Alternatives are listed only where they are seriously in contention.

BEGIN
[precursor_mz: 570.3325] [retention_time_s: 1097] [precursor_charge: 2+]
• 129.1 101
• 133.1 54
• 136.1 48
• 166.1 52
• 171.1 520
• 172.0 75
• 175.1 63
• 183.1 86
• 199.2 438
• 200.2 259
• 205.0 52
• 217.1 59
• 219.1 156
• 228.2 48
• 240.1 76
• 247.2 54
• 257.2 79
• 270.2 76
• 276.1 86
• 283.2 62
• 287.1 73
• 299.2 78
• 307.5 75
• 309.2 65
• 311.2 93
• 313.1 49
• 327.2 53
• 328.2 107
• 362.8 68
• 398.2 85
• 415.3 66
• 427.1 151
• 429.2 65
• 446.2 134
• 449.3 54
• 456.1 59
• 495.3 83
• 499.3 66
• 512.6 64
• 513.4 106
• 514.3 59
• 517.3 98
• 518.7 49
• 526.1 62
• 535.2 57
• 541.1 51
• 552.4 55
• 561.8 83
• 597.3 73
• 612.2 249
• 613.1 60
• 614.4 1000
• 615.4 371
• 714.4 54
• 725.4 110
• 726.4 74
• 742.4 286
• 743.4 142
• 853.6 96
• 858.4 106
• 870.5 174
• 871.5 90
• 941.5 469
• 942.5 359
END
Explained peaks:
y2: 276.1
y4: 446.2
y5: 517.3
y6: 614.4
y7: 742.4
y8: 870.5
y9: 941.5
b2: 199.2
b3: 270.2
b4: 398.2
y4-NH3: 429.2
y5-H2O: 499.3
y6-NH3: 597.3
y7-NH3: 725.4
y8-NH3: 853.6
a2: 171.1
y6 M+1: 615.4
y7 M+1: 743.4
y8 M+1: 871.5
y9 M+1: 942.5
Candidate peptides:
#1 VVAQQPAGLRT 99%
Molecular formula: C49H86N16O15 | Precursor error: +4.0 ppm | Cleavages seen: 7 of 10 | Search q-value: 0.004 | Measured neutral mass: 1138.650 Da | Order taken from the database: G8-L9, R10-T11

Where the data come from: The sample analysed here came from Sus scrofa domesticus. Experimental condition: strain: Duroc; material: seminal plasma extracellular vesicles; method: nano-LC C18, Orbitrap Fusion Lumos, positive mode, data-dependent acquisition. The protease here was trypsin. The fragmentation method was HCD. The fragment scans are low resolution (about ±0.5 m/z).